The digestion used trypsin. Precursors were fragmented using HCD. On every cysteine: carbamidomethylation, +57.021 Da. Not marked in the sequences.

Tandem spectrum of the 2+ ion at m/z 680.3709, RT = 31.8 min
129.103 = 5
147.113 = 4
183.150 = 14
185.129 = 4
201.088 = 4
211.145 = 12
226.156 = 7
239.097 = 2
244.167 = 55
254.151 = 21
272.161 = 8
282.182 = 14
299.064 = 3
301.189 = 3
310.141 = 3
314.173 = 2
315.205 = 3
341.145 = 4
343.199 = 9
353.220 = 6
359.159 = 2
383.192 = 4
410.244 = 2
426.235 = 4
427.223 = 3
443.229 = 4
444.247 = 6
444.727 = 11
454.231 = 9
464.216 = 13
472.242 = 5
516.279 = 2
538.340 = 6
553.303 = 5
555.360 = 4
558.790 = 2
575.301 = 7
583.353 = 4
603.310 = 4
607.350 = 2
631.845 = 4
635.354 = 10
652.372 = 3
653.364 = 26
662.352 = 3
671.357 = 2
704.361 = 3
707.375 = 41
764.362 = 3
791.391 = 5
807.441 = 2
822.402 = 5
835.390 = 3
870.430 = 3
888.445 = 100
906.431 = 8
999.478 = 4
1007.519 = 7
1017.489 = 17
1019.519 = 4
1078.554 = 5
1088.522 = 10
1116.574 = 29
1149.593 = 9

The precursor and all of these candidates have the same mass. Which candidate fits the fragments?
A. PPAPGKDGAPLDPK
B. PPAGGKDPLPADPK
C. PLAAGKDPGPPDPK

C: PLAAGKDPGPPDPK.

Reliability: 0.99
Fragment ions:
y_1-H2O 129.103
y_1 147.113
a_2 183.150
int LA 185.129
b_2 211.145
y_2-H2O 226.156
y_2 244.167
b_3 282.182
int PPD 310.141
b_4 353.220
b_5 410.244
int PGPPD 464.216
b_6 538.340
y_5 553.303
b_12^2 558.790
y_12^2 575.301
y_13^2 631.845
b_7-H2O 635.354
b_7 653.364
y_7 707.375
b_9 807.441
y_8 822.402
y_10 1007.519
y_11 1078.554
b_12 1116.574
y_12 1149.593